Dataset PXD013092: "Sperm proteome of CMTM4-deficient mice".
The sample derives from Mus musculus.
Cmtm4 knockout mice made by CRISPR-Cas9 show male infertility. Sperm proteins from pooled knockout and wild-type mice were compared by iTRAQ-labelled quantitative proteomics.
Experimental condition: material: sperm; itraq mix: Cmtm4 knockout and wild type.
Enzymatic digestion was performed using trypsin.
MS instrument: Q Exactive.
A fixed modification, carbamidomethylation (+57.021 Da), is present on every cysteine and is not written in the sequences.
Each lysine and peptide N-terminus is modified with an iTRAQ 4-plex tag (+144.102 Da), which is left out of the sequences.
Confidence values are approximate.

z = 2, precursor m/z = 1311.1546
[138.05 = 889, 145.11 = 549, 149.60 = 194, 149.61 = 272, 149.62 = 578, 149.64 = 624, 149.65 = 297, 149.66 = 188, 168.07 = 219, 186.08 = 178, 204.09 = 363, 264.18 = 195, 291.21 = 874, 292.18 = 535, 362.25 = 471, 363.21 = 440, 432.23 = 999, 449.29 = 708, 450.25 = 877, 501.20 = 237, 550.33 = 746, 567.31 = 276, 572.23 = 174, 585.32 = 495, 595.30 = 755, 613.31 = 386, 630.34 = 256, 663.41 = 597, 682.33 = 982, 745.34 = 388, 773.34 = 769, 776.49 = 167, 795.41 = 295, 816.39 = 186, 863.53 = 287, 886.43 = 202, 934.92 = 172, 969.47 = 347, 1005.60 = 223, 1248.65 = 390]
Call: FASYCLTEPGSGSDAASLLTSAK, confident, 99%
Modified residues: only the fixed ones | Calculated monoisotopic mass: 2620.2934 Da | Cleavages seen: 14 of 22 | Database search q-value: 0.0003 | Protein: Isobutyryl-CoA dehydrogenase, mitochondrial (Acad8, Q9D7B6) | Organism: Mus musculus | Order not shown by the fragments: T7-D14
Labelled peaks: 145.11 = tag ion; 264.18 = a1; 291.21 = y1; 292.18 = b1; 362.25 = y2; 363.21 = b2; 432.23 = b3-H2O; 449.29 = y3; 450.25 = b3; 501.20 = internal PGSGSD; 550.33 = y4; 585.32 = a4; 595.30 = b4-H2O; 613.31 = b4; 663.41 = y5; 745.34 = a5; 773.34 = b5; 776.49 = y6; 863.53 = y7; 886.43 = b6; 969.47 = b7-H2O; 1005.60 = y9